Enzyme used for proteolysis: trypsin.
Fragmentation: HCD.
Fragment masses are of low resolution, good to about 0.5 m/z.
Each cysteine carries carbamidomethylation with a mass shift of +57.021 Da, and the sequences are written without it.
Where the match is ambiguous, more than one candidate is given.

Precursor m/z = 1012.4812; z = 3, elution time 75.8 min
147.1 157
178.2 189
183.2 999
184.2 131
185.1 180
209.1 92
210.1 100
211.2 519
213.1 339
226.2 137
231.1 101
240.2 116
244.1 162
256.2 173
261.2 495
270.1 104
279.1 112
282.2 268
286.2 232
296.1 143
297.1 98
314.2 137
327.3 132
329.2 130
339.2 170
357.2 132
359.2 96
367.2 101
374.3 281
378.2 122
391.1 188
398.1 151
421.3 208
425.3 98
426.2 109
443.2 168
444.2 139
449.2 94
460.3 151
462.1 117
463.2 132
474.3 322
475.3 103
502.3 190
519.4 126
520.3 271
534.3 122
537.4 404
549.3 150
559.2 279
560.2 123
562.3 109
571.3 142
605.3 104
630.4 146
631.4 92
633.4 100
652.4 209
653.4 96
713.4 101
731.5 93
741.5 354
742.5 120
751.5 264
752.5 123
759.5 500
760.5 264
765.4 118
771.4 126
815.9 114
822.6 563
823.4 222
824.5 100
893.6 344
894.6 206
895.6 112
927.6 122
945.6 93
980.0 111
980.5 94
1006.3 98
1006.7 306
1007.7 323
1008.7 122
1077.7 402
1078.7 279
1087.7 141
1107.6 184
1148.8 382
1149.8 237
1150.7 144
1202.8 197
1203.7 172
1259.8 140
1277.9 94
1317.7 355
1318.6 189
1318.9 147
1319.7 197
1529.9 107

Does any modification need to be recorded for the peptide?
The answer is no.

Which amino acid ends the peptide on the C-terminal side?
Lysine, written K.

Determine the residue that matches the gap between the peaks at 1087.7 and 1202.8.
A difference of 115.1 is observed; it matches aspartate (D), residue mass 115.0.

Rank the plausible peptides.
PIAGYKEPACDDPDTEQAALAAVDYINK (prob. 99%)

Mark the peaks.
147.1 [y1]; 183.2 [a2]; 211.2 [b2]; 261.2 [y2]; 282.2 [b3]; 374.3 [y3]; 519.4 [y4-H2O]; 537.4 [y4]; 630.4 [b6]; 652.4 [y5]; 653.4 [y5 isotope]; 731.5 [a7]; 741.5 [b7-H2O]; 751.5 [y6]; 752.5 [y6 isotope]; 759.5 [b7]; 760.5 [b7 isotope]; 765.4 [b14 2+]; 815.9 [b15 2+]; 822.6 [y7]; 823.4 [y7 isotope]; 893.6 [y8]; 894.6 [y8 isotope]; 927.6 [b9]; 980.0 [b18 2+]; 1077.7 [y10]; 1078.7 [y10 isotope]; 1087.7 [b10]; 1107.6 [b21 2+]; 1148.8 [y11]; 1149.8 [y11 isotope]; 1202.8 [b11]; 1259.8 [y12-NH3]; 1317.7 [b12]; 1318.6 [b12 isotope]

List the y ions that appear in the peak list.
y1, y2, y3, y4, y5, y6, y7, y8, y10 and y11.

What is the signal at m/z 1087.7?
For m/z 1087.7, the assignment is b10: the first 10 residues (PIAGYKEPAC), charge 1+.

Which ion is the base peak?
The peak at m/z 183.2 is assigned to a2, which represents the first 2 residues (PI), charge 1+, minus CO.